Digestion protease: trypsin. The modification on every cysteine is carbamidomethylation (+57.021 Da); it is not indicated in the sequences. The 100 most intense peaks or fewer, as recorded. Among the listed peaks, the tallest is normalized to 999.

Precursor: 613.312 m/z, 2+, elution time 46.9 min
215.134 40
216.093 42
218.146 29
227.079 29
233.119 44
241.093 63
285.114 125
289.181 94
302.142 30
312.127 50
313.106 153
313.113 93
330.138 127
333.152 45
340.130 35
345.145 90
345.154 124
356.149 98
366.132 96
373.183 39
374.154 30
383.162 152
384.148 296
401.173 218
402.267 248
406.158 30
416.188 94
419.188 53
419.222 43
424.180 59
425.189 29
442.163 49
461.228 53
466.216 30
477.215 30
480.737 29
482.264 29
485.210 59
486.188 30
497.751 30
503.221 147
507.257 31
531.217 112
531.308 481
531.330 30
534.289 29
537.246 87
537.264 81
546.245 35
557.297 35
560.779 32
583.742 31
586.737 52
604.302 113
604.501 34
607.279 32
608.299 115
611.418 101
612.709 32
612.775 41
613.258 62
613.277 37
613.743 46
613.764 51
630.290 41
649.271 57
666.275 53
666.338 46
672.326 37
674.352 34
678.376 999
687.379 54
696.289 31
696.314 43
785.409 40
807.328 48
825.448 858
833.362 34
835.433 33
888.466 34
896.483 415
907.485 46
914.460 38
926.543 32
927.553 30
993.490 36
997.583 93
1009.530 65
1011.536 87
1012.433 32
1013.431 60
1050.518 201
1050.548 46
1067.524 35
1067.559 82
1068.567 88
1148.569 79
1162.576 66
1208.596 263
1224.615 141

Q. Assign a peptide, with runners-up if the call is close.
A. SAGNAFFEIAAK [very high]

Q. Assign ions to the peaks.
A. 218.146 y2, 289.181 y3, 402.267 y4, 531.308 y5, 678.376 y6, 825.448 y7, 896.483 y8, 1067.559 y10, 534.289 y10 2+, 216.093 b3, 330.138 b4, 401.173 b5, 993.490 y9-NH3, 1050.518 y10-NH3, 560.779 y11-H2O 2+, 312.127 b4-H2O, 313.113 b4-NH3, 383.162 b5-H2O, 384.148 b5-NH3, 531.217 b6-NH3, 807.328 b8-NH3, 302.142 a4, 604.302 precursor-H2O 2+, 333.152 internal NAF, 424.180 internal FFE, 537.264 internal FFEI, 1068.567 y10 13C

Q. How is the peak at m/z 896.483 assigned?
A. That's y8 at m/z 896.483, in other words the last 8 residues (AFFEIAAK), charge 1+.

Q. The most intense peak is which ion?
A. At m/z 678.376: y6, corresponding to the last 6 residues (FEIAAK), charge 1+.

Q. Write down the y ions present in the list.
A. y2, y3, y4, y5, y6, y7, y8 and y10.

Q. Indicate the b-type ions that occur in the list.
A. b3, b4 and b5.